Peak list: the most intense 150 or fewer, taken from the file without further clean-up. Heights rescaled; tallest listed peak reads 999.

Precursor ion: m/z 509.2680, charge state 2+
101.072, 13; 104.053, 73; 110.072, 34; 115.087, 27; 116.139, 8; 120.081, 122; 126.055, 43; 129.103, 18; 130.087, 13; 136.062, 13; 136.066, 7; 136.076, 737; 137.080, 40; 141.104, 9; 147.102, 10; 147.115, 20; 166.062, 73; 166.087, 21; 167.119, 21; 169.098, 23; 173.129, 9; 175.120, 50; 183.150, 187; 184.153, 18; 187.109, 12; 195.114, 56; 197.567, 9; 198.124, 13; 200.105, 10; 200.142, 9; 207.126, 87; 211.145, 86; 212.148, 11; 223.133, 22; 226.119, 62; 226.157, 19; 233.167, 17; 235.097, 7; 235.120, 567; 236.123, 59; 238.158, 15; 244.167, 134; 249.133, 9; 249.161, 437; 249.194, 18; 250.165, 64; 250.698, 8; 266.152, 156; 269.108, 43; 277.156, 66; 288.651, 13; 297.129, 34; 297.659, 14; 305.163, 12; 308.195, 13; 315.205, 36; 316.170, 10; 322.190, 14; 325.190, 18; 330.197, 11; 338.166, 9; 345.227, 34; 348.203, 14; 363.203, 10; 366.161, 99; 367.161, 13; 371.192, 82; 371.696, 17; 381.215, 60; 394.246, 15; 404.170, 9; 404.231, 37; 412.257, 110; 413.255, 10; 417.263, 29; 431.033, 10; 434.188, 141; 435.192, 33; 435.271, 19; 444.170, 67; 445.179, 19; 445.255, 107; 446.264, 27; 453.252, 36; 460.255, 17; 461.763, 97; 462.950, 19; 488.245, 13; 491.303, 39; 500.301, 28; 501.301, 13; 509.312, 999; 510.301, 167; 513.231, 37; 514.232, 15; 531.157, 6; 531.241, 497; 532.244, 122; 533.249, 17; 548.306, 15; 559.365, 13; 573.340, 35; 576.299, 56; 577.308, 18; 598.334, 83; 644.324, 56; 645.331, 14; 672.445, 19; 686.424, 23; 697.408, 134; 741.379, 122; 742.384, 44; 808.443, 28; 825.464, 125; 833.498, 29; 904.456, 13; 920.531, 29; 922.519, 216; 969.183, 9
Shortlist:
1. IYPLPHMF: confident
Mods: none | Monoisotopic mass: 1016.5154 Da | Mass error: +6.0 ppm | Explained intensity: 39% | Bonds covered: 6 of 7 | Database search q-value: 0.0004 | Measured neutral mass: 1016.521 Da | Residues the ladder does not order: I1-Y2
Interpreted peaks: y1 at 166.087 | y2 at 297.129 | y3 at 434.188 | y4 at 531.241 | y5 at 644.324 | y6 at 741.379 | y6 2+ at 371.192 | b2 at 277.156 | y4-H2O at 513.231 | a2 at 249.161 | internal LPH at 348.203 | internal PHM at 366.161 | internal PLPH at 445.255 | internal PLPHM at 576.299 | imm(M) at 104.053 | imm(H) at 110.072 | imm(F) at 120.081 | imm(Y) at 136.076 | imm(Y) iso1 at 137.080 | a2 iso1 at 250.165 | internal PHM iso1 at 367.161 | y6 2+ iso1 at 371.696 | y3 iso1 at 435.192 | y4-H2O iso1 at 514.232 | y4 iso1 at 532.244 | y4 iso2 at 533.249 | internal PLPHM iso1 at 577.308 | y5 iso1 at 645.331 | y6 iso1 at 742.384

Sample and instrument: Sample origin: Saccharomyces cerevisiae. Digestion of the proteins employed trypsin. Fragmentation was done with HCD.